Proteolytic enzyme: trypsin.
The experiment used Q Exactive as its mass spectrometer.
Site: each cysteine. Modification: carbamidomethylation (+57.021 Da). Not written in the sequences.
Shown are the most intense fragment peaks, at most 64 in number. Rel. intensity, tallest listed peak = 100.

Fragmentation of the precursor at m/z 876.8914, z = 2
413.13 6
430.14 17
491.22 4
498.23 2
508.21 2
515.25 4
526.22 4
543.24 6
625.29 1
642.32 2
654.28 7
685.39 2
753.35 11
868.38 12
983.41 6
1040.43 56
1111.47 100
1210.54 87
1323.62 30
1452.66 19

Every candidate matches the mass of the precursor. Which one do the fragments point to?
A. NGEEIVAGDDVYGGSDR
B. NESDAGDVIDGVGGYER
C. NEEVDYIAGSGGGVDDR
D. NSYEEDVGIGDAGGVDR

A

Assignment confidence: 99%
Fragment ions: 491.22 (y5) | 654.28 (y6) | 753.35 (y7) | 868.38 (y8) | 983.41 (y9) | 1040.43 (y10) | 1111.47 (y11) | 1210.54 (y12) | 1323.62 (y13) | 1452.66 (y14) | 543.24 (b5) | 642.32 (b6) | 413.13 (b4-NH3) | 526.22 (b5-NH3) | 625.29 (b6-NH3) | 515.25 (a5)